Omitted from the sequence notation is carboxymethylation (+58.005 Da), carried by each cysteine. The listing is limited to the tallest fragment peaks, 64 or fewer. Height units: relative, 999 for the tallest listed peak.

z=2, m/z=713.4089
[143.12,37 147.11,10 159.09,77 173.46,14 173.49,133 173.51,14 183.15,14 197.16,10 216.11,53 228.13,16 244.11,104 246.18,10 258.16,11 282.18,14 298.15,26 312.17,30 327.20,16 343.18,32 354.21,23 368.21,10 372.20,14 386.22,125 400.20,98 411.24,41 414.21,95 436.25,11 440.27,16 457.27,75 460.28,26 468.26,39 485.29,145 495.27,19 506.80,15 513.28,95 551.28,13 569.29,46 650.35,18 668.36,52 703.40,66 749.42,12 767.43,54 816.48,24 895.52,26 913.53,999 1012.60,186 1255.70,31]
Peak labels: y1 +K 147.11 | y2 +V 246.18 | y4 +DV 460.28 | y7 +GSV 703.40 | y8 +I 816.48 | y9 +P 913.53 | y9(2+) 457.27 | y10 +V 1012.60 | y10(2+) 506.80 | y12 +GW 1255.70 | b3 +GIG 228.13 | b4 +W 414.21 | b5 +V 513.28 | y9-H2O 895.52 | b5-H2O 495.27 | a2 143.12 | a4 386.22 | a5 485.29 | int. GW-CO 216.11 | int. GW 244.11 | int. GWV 343.18 | int. PIGSVD 569.29 | imm. W 159.09
Potential peptides:
* GIGWVPIGSVDVVK (high)
Precursor mass error: +0.3 ppm; Intensity explained: 77%; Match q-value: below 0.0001; Measured neutral mass: 1424.803 Da

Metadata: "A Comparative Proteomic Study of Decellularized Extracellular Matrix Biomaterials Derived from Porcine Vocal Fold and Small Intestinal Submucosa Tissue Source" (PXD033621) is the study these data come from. Taxon: Sus scrofa. Experimental condition: material: vocal fold; treatment: decellularized. The protease used was trypsin. MS instrument: Orbitrap Fusion.